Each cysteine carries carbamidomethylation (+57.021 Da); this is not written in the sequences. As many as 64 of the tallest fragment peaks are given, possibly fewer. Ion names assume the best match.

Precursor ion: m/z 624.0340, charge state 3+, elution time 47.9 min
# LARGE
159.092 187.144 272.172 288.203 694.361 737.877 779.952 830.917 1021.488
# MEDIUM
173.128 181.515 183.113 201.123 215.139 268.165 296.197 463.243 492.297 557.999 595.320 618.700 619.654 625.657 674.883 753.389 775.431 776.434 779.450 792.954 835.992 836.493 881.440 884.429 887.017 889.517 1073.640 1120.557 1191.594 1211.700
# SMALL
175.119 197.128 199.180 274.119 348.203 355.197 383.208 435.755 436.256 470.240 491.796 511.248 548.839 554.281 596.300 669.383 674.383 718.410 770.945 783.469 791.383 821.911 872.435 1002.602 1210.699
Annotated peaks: 175.119 y1; 288.203 y2; 718.410 y6; 775.431 y7; 201.123 b2; 491.796 b9++; 435.755 y8-H2O++; 492.297 y9-H2O++; 183.113 b2-H2O; 296.197 b3-H2O; 173.128 a2; 436.256 y8-H2O++ M+1
Match: VTLPLHHALIGTTLDIR
Estimated probability: 90%
Formula: C85H144N24O23
Explained intensity: 15%
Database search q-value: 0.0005
Precursor neutral mass: 1869.080 Da
Order not fixed by the main ion series: V1-T2, L3-L9, T12-D15

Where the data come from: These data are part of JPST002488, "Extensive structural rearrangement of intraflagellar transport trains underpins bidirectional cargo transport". Sample origin: Chlamydomonas reinhardtii. Sample conditions: strain: CC-4422 (dhc1b-3, mt+); genotype: dhc1b-3 temperature-sensitive dynein-2 heavy chain mutant; material: cilia; treatment: 34 °C for 10 hours, in situ DSSO cross-linking; medium: Tris-acetate-phosphate (TAP); extract: DSSO cross-linked peptides, size exclusion chromatography fraction; fraction: SEC C4. Proteins were digested with trypsin. Spectra from Orbitrap Eclipse.